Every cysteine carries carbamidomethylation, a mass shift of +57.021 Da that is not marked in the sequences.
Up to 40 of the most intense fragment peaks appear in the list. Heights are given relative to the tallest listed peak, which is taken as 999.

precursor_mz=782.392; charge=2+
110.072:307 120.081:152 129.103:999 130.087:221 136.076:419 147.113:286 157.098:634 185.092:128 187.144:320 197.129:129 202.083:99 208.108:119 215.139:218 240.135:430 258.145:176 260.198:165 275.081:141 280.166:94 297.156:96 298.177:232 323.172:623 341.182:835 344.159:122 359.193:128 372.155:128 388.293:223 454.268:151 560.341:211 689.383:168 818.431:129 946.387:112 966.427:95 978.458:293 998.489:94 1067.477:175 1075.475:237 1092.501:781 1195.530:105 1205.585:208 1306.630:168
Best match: [Carbamyl]-LTTINCEEGDKLK [fairly confident]
Modifications: carbamylation on the N-terminus | Chemical formula: C64H110N18O25S | Calculated mass: 1562.7610 Da | Matched intensity: 70% | Protein: Gamma-interferon-inducible protein 16 (IFI16, Q16666) | Protein's organism: Homo sapiens
Explained peaks:
110.072 307 ?
120.081 152 ?
129.103 999 a1
130.087 221 y1-NH3
136.076 419 ?
147.113 286 y1
157.098 634 b1
185.092 128 ?
187.144 320 int TI-CO
197.129 129 int TI-H2O
202.083 99 ?
208.108 119 ?
215.139 218 int TI
240.135 430 b2-H2O
258.145 176 b2
260.198 165 y2
275.081 141 int NC
280.166 94 ?
297.156 96 ?
298.177 232 ?
323.172 623 ?
341.182 835 b3-H2O
344.159 122 ?
359.193 128 b3
372.155 128 ?
388.293 223 y3
454.268 151 b4-H2O
560.341 211 y5
689.383 168 y6
818.431 129 y7
946.387 112 ?
966.427 95 ?
978.458 293 y8
998.489 94 ?
1067.477 175 ?
1075.475 237 y9-NH3
1092.501 781 y9
1195.530 105 ?
1205.585 208 y10
1306.630 168 y11

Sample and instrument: Species of origin: Homo sapiens. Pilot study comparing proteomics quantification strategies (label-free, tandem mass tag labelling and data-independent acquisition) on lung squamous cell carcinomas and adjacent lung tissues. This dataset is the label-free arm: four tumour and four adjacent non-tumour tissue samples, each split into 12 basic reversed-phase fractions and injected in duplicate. Experimental condition: material: lung tissue; clinical group: lung squamous cell carcinoma tumor; method: label-free LC-MS/MS, Q Exactive, basic reversed-phase fractionation; fraction: bRPLC fraction 04. Peptides were produced with trypsin as the protease. MS2 fragmentation method: HCD.